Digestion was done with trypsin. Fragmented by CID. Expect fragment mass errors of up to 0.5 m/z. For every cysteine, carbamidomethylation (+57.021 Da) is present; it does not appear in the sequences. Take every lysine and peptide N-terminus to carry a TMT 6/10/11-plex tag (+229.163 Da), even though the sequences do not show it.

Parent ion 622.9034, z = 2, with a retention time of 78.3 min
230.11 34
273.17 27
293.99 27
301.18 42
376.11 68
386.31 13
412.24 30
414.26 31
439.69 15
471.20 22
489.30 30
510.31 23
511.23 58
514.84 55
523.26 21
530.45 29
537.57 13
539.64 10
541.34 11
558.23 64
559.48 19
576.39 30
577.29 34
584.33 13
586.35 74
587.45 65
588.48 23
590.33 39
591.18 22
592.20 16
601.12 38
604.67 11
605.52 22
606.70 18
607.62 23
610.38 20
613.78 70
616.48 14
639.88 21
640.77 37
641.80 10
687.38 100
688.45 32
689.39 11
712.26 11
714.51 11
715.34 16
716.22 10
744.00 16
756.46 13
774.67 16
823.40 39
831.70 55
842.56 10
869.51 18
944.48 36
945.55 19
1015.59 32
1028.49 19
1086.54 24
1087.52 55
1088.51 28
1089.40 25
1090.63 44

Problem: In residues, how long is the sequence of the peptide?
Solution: 8 residues long.

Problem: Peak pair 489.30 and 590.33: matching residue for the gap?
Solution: It works out to 101.03, which fits threonine (T) (residue mass 101.05).

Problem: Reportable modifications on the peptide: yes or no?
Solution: Nope.

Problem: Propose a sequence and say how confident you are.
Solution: ALGSPTLK
Confidence: 99%

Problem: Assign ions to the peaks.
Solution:
273.17  a1+
301.18  b1+
376.11  y1+
386.31  a2+
414.26  b2+
471.20  b3+
489.30  y2+
558.23  b4+
590.33  y3+
613.78  precursor-H2O++
687.38  y4+
688.45  y4+ 13C
756.46  b6+
869.51  b7+
944.48  y7+
945.55  y7+ 13C

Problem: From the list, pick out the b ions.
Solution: b1, b2, b3, b4, b6 and b7.

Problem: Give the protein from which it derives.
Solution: Protein FAM110B (FAM110B, Q8TC76, Homo sapiens), residues 92 to 99 (other genes whose proteins hold it: 1).